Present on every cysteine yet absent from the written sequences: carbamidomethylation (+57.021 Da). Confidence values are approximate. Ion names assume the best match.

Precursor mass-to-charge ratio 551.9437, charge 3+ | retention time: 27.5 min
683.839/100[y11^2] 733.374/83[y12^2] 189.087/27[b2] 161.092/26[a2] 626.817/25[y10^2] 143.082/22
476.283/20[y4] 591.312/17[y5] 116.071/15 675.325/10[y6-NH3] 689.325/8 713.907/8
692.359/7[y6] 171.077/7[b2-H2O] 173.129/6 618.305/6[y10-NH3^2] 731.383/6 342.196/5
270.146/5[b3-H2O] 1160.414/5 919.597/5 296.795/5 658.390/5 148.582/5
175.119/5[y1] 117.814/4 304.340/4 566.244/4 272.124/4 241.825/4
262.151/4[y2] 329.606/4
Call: STVNFRQETDTISR
Match confidence: firm
Precursor error: -1.5 ppm
Intensity explained: 74%
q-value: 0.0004
Source protein: Slr1855 protein (slr1855, P73606)
Protein positions: 147-160
Observed mass: 1652.809 Da
Order not shown by the fragments: S1-T2, F5-E8, T11-I12

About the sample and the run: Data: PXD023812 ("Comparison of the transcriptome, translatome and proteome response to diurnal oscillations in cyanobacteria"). The sample was prepared from Synechocystis sp. PCC 6803 substr. GT-I. Sample details: strain: PCC 6803 substrain GT-I; material: cells; medium: BG-11; setting: turbidostat photobioreactor, artificial day-night light regime, 7% CO2. Cleaved with trypsin. Mass spectrometer Q Exactive HF, fragmentation HCD.